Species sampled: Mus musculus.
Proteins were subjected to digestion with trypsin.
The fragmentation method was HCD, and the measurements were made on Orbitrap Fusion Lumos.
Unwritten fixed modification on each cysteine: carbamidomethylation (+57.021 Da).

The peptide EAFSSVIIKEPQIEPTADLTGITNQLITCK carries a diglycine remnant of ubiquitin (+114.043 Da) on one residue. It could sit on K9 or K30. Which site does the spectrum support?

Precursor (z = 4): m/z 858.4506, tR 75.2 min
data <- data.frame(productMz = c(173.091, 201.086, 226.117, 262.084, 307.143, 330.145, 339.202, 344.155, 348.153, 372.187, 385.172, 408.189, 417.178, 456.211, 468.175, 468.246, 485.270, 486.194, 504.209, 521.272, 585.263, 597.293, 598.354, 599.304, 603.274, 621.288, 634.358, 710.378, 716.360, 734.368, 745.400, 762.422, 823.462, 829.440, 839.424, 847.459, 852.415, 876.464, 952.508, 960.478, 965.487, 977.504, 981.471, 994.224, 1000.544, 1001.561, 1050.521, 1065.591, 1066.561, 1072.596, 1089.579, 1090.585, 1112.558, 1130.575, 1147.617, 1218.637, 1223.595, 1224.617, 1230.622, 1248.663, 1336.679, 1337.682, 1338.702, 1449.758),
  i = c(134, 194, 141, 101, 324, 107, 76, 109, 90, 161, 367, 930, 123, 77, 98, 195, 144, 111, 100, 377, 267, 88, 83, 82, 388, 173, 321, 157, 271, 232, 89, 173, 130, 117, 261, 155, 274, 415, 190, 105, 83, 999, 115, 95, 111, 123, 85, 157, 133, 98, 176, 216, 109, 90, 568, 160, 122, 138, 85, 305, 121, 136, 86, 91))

It is K9, and not K30, that fits y3 at 408.189, y8 at 977.504 and y10 at 1147.617. Modified at K9: EAFSSVIIK[GG]EPQIEPTADLTGITNQLITCK.

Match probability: 99%
Assignments: 173.091 [a2], 201.086 [b2], 226.117 [PQ internal], 262.084 [TC internal], 307.143 [y2], 330.145 [b3-H2O], 339.202 [PQI internal], 344.155 [TNQ internal], 348.153 [b3], 372.187 [K[GG]E internal], 385.172 [PTAD internal], 408.189 [y3], 417.178 [b4-H2O], 468.246 [EPQI internal], 485.270 [IK[GG]E internal], 504.209 [b5-H2O], 521.272 [y4], 597.293 [K[GG]EPQ internal], 598.354 [IIK[GG]E internal], 599.304 [PTADLT internal], 603.274 [b6-H2O], 621.288 [b6], 634.358 [y5], 716.360 [b7-H2O], 734.368 [b7], 745.400 [y6-NH3], 762.422 [y6], 829.440 [b8-H2O], 847.459 [b8], 876.464 [y7], 960.478 [y8-NH3], 977.504 [y8], 1072.596 [y9-H2O], 1089.579 [b9], 1090.585 [y9], 1130.575 [y10-NH3], 1147.617 [y10], 1218.637 [b10], 1248.663 [y11]